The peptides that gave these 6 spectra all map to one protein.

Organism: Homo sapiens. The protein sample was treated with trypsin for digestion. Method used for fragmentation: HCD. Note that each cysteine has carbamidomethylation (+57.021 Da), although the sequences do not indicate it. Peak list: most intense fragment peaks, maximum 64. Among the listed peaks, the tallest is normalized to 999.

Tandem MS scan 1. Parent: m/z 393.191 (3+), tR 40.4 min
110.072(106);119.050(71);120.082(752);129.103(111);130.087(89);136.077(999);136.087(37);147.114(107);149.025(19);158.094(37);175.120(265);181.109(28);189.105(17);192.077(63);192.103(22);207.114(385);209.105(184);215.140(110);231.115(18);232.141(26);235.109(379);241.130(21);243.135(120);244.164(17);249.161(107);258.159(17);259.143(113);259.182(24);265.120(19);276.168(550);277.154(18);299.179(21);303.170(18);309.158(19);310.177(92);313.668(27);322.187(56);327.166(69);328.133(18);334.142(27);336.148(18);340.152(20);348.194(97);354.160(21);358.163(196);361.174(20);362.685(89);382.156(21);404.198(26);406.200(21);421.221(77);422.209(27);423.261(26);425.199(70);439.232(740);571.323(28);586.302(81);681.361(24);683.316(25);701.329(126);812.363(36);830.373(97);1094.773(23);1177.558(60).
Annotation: 175.12 (y1 +R) | 276.17 (y2 +T) | 439.23 (y3 +Y) | 586.30 (y4 +F) | 701.33 (y5 +D) | 830.37 (y6 +E) | 235.11 (b2 +AY) | 348.19 (b3 +L) | 158.09 (y1-NH3) | 258.16 (y2-H2O) | 259.14 (y2-NH3) | 421.22 (y3-H2O) | 422.21 (y3-NH3) | 683.32 (y5-H2O) | 812.36 (y6-H2O) | 207.11 (a2) | 1177.56 (parent) | 215.14 (internal-LE-CO) | 243.14 (internal-LE) | 249.16 (internal-YL-CO) | 265.12 (internal-YT) | 277.15 (internal-YL) | 340.15 (internal-LED-H2O) | 358.16 (internal-LED) | 406.20 (internal-YLE) | 120.08 (imm. F) | 136.08 (imm. Y)
ID: AYLEDFYTR, high

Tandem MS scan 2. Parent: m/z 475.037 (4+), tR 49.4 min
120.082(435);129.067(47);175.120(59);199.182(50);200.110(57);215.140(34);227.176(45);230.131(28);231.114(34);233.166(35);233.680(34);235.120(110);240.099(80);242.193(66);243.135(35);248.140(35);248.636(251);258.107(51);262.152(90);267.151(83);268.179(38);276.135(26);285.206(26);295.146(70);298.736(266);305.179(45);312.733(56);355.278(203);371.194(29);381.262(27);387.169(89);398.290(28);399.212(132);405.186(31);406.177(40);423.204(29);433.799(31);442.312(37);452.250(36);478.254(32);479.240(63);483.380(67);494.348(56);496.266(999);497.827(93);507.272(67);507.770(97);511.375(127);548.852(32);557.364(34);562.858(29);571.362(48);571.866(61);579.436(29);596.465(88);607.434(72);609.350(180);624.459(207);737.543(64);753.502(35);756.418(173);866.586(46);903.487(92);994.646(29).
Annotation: 175.12 (y1 +R) | 262.15 (y2 +S) | 399.21 (y3 +H) | 200.11 (y3²⁺) | 496.27 (y4 +P) | 248.64 (y4²⁺) | 609.35 (y5 +L) | 305.18 (y5²⁺) | 756.42 (y6 +F) | 903.49 (y7 +F) | 452.25 (y7²⁺) | 285.21 (b2 +KR) | 398.29 (b3 +I) | 511.38 (b4 +L) | 624.46 (b5 +L) | 312.73 (b5²⁺) | 737.54 (b6 +L) | 866.59 (b7 +E) | 433.80 (b7²⁺) | 994.65 (b8 +Q) | 497.83 (b8²⁺) | 571.36 (b9²⁺ +F) | 478.25 (y4-H2O) | 479.24 (y4-NH3) | 507.27 (y8-H2O²⁺) | 507.77 (y8-NH3²⁺) | 268.18 (b2-NH3) | 381.26 (b3-NH3) | 494.35 (b4-NH3) | 607.43 (b5-NH3) | 483.38 (a4) | 596.47 (a5) | 199.18 (internal-IL-CO) | 215.14 (internal-LE-CO) | 227.18 (internal-IL) | 235.12 (internal-PH) | 243.14 (internal-LE) | 248.14 (internal-QF-CO) | 267.15 (internal-FF-CO) | 276.14 (internal-QF) | 295.15 (internal-FF) | 371.19 (internal-LEQ) | 423.20 (internal-QFF) | 120.08 (imm. F) | 571.87 (b9²⁺ isotope)
ID: KRILLLEQFFLPHSR, high

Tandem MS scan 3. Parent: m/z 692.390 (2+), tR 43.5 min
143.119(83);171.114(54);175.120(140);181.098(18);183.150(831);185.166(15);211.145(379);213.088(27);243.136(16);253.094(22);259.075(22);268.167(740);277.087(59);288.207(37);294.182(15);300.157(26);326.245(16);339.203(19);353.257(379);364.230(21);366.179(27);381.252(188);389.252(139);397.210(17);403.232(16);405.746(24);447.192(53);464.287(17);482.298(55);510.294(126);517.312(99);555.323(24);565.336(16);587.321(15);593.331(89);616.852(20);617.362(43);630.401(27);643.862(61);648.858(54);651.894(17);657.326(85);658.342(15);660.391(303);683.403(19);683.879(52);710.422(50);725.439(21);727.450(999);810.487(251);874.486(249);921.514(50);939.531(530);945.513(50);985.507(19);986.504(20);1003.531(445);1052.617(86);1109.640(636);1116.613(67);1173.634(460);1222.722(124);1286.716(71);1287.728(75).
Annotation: 175.12 (y1 +R) | 288.21 (y2 +L) | 389.25 (y3 +T) | 517.31 (y4 +Q) | 630.40 (y5 +L) | 727.45 (y6 +P) | 364.23 (y6²⁺) | 874.49 (y7 +M(+15.99)) | 1003.53 (y8 +E) | 1116.61 (y9 +I) | 1173.63 (y10 +G) | 587.32 (y10²⁺) | 1286.72 (y11 +L) | 643.86 (y11²⁺) | 211.15 (b2 +PL) | 268.17 (b3 +G) | 381.25 (b4 +I) | 510.29 (b5 +E) | 657.33 (b6 +M(+15.99)) | 710.42 (y6-NH3) | 810.49 (y7-CH4SO) | 939.53 (y8-CH4SO) | 985.51 (y8-H2O) | 986.50 (y8-NH3) | 1052.62 (y9-CH4SO) | 1109.64 (y10-CH4SO) | 555.32 (y10-CH4SO²⁺) | 1222.72 (y11-CH4SO) | 593.33 (b6-CH4SO) | 183.15 (a2) | 353.26 (a4) | 482.30 (a5) | 660.39 (parent-CH4SO²⁺) | 683.88 (parent-NH3²⁺) | 143.12 (internal-LG-CO) | 171.11 (internal-LG) | 243.14 (internal-IE) | 259.08 (internal-EM(+15.99)-H2O) | 277.09 (internal-EM(+15.99)) | 300.16 (internal-GIE) | 339.20 (internal-PLQ) | 447.19 (internal-GIEM(+15.99)) | 1287.73 (y11 isotope)
ID: PLGIEM(+15.99)PLQTLR, high

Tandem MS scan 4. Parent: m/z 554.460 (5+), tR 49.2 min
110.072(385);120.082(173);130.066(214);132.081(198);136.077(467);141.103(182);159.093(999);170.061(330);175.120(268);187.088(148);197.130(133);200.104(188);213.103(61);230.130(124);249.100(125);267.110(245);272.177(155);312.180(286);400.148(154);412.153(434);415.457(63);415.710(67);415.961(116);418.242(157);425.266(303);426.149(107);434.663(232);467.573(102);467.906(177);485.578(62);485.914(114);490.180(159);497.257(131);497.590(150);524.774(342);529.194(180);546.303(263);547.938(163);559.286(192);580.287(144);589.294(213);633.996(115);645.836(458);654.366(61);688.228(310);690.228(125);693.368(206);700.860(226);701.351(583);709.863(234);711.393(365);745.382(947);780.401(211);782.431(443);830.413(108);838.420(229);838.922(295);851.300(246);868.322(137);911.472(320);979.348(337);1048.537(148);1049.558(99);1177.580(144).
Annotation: 175.12 (y1 +R) | 312.18 (y2 +H) | 425.27 (y3 +L) | 654.37 (y5 +TQ) | 711.39 (y6 +G) | 782.43 (y7 +A) | 911.47 (y8 +E) | 1048.54 (y9 +H) | 524.77 (y9²⁺) | 1177.58 (y10 +E) | 589.29 (y10²⁺) | 645.84 (y11²⁺ +L) | 709.86 (y12²⁺ +Q) | 745.38 (y13²⁺ +A) | 497.26 (y13³⁺) | 838.42 (y14²⁺ +W) | 559.29 (y14³⁺) | 400.15 (b3 +MMH) | 529.19 (b4 +E) | 580.29 (y10-H2O²⁺) | 700.86 (y12-H2O²⁺) | 701.35 (y12-NH3²⁺) | 200.10 (internal-AQ) | 249.10 (internal-HE-H2O) | 267.11 (internal-HE) | 110.07 (imm. H) | 136.08 (imm. Y) | 159.09 (imm. W) | 497.59 (y13³⁺ isotope) | 838.92 (y14²⁺ isotope)
ID: MMHECYQIWAQLEHEAGTQLHR, high

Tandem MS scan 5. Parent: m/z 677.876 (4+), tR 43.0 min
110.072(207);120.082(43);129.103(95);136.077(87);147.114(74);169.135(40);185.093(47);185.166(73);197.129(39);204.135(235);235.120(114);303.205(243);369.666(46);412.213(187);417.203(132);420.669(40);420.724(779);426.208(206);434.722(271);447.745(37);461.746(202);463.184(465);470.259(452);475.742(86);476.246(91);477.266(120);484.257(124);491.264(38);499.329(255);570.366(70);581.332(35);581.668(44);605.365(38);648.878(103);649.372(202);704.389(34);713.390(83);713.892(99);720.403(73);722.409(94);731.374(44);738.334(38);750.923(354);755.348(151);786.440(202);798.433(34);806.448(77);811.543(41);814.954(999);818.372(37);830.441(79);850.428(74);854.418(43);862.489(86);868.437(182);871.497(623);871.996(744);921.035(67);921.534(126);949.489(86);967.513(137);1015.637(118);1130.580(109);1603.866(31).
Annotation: 147.11 (y1 +K) | 204.14 (y2 +G) | 303.21 (y3 +V) | 499.33 (y5 +PV) | 570.37 (y6 +A) | 811.54 (y8 +KL) | 1015.64 (y10 +GF) | 605.37 (y12²⁺ +GH) | 648.88 (y13²⁺ +S) | 722.41 (y14²⁺ +F) | 750.92 (y15²⁺ +G) | 786.44 (y16²⁺ +A) | 814.95 (y17²⁺ +G) | 871.50 (y18²⁺ +I) | 581.33 (y18³⁺) | 921.04 (y19²⁺ +V) | 235.12 (b2 +HP) | 755.35 (b6) | 868.44 (b7 +I) | 434.72 (b7²⁺) | 967.51 (b8 +V) | 484.26 (b8²⁺) | 129.10 (y1-H2O) | 713.89 (y14-NH3²⁺) | 806.45 (y17-NH3²⁺) | 862.49 (y18-H2O²⁺) | 738.33 (b6-NH3) | 369.67 (b6-NH3²⁺) | 850.43 (b7-H2O) | 426.21 (b7-NH3²⁺) | 475.74 (b8-NH3²⁺) | 169.14 (internal-PV-CO) | 197.13 (internal-PV) | 731.37 (internal-PKYDNI) | 110.07 (imm. H) | 120.08 (imm. F) | 136.08 (imm. Y) | 476.25 (b8-NH3²⁺ isotope) | 581.67 (y18³⁺ isotope) | 872.00 (y18²⁺ isotope) | 921.53 (y19²⁺ isotope)
ID: HPKYDNIVIGAGFSGHGFKLAPVVGK, high

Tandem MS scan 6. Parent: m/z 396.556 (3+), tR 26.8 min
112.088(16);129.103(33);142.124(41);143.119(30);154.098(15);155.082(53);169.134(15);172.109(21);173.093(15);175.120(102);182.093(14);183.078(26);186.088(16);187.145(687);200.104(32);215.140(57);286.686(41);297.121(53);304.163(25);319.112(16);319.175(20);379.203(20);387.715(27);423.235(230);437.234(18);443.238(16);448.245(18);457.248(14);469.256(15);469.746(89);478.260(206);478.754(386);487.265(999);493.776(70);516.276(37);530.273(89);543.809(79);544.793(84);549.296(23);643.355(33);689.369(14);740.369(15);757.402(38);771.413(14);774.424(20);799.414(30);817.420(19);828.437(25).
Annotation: 175.12 (y1 +R) | 304.16 (y2 +Q(+0.98)) | 774.42 (y6) | 387.72 (y6²⁺) | 423.24 (y7²⁺ +A) | 487.27 (y8²⁺ +Q) | 543.81 (y9²⁺ +I) | 215.14 (b2 +TI) | 443.24 (y3-NH3) | 530.27 (y4-NH3) | 643.36 (y5-NH3) | 757.40 (y6-NH3) | 379.20 (y6-NH3²⁺) | 828.44 (y7-NH3) | 478.26 (y8-H2O²⁺) | 478.75 (y8-NH3²⁺) | 187.15 (a2) | 172.11 (internal-QA-CO) | 186.09 (internal-AN) | 200.10 (internal-QA) | 112.09 (imm. R-NH3)
ID: TIQANLSRQ(+0.98)R, high

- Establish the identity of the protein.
  Peroxisomal sarcosine oxidase (PIPOX, Q9P0Z9).

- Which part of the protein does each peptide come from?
  KRILLLEQFFLPHSR (31-45), AYLEDFYTR (58-66), MMHECYQIWAQLEHEAGTQLHR (67-88), TIQANLSRQR (105-114), PLGIEMPLQTLR (212-223), HPKYDNIVIGAGFSGHGFKLAPVVGK (334-359).

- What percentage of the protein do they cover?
  Coverage: 94 of 390 residues, 24%.